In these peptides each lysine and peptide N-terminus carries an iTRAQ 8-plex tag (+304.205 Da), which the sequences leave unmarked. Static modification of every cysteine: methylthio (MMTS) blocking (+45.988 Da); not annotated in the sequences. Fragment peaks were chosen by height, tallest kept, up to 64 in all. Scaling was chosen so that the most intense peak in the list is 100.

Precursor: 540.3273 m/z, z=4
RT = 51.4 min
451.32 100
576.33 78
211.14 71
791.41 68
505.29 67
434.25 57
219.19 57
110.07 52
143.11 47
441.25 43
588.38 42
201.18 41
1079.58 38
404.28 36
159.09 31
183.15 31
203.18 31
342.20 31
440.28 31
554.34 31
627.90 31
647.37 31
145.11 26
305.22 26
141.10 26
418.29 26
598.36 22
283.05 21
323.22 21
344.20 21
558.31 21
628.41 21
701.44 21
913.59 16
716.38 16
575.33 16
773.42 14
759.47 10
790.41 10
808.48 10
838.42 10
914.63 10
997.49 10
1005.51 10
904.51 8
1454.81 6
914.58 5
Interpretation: EAAASGLPLMVIIHK - 0.99
Chemical formula: C84[13C]14H168N24[15N]2O25S
Error: -0.2 ppm
Intensity explained: 51%
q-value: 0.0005
Precursor neutral mass: 2157.280 Da
Interpreted peaks:
y1+	451.32
y2+	588.38
y8++	627.90
b1+	434.25
b2+	505.29
b3+	576.33
b4+	647.37
b6+	791.41
b7+	904.51
b3-H2O+	558.31
b5-H2O+	716.38
b6-H2O+	773.42
internal LP-CO	183.15
internal LP	211.14
internal LMV	344.20
internal PLMVI	554.34
H immonium	110.07

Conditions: The biological material was derived from Homo sapiens. Experimental condition: strain: Calu-3; material: cells. Proteins were subjected to digestion with trypsin. Spectra from TripleTOF 5600.